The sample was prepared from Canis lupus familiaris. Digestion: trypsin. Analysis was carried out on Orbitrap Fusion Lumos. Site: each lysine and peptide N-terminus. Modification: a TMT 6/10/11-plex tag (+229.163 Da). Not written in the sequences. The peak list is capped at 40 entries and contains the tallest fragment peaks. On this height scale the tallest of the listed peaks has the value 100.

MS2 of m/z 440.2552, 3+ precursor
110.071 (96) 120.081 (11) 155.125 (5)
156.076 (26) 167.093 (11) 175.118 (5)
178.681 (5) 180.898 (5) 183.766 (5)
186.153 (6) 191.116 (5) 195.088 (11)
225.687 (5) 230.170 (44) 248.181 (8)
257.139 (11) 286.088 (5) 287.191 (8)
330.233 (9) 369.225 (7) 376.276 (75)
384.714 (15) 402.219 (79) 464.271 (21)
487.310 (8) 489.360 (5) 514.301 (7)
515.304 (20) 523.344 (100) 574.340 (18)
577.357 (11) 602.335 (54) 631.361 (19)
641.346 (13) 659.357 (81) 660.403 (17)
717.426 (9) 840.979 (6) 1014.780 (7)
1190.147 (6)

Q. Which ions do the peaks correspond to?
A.
| m/z | ion |
|---|---|
| 376.28 | y(1) +K |
| 523.34 | y(2) +F |
| 660.40 | y(3) +H |
| 717.43 | y(4) +G |
| 287.19 | b(1) +G |
| 402.22 | b(2) +D |
| 515.30 | b(3) +L |
| 602.34 | b(4) +S |
| 659.36 | b(5) +G |
| 641.35 | b(5)-H2O |
| 487.31 | a(3) |
| 574.34 | a(4) |
| 631.36 | a(5) |
| 167.09 | int GH-CO |
| 195.09 | int GH |
| 110.07 | Imm-H |
| 120.08 | Imm-F |
| 230.17 | whole tag |

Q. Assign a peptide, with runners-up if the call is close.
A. GDLSGHFK
How sure: high